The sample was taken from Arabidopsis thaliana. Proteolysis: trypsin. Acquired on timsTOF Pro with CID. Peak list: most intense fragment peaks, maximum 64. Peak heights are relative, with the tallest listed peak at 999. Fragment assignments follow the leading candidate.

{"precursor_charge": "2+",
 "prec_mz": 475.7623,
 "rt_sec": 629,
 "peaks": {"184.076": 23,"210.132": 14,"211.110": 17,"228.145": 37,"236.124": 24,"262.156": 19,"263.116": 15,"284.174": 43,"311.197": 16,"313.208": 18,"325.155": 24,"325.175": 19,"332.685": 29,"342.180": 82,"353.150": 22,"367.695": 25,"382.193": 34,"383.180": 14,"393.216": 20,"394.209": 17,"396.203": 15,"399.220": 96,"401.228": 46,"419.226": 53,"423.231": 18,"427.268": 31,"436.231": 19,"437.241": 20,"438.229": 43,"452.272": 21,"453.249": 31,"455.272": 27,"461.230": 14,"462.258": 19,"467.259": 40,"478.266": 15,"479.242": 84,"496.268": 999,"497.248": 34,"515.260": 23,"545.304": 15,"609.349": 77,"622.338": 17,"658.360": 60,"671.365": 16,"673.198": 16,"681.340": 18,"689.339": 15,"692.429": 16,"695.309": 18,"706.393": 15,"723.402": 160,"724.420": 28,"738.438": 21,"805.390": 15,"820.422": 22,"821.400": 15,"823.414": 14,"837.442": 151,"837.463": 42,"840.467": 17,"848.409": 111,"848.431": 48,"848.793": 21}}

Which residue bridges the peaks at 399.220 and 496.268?
It works out to 97.048, which fits proline (P) (residue mass 97.053).

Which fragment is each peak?
b2-NH3 211.110, y2 262.156, b3-NH3 325.155, b3 342.180, y3-NH3 382.193, y3 399.220, y7^2 419.226, a4 427.268, b4 455.272, precursor-NH3^2 467.259, y4-NH3 479.242, y4 496.268, y5 609.349, b6-H2O 671.365, y6 723.402, y7-NH3 820.422, y7 837.442

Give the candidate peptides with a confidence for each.
LNNIPHSR (99%)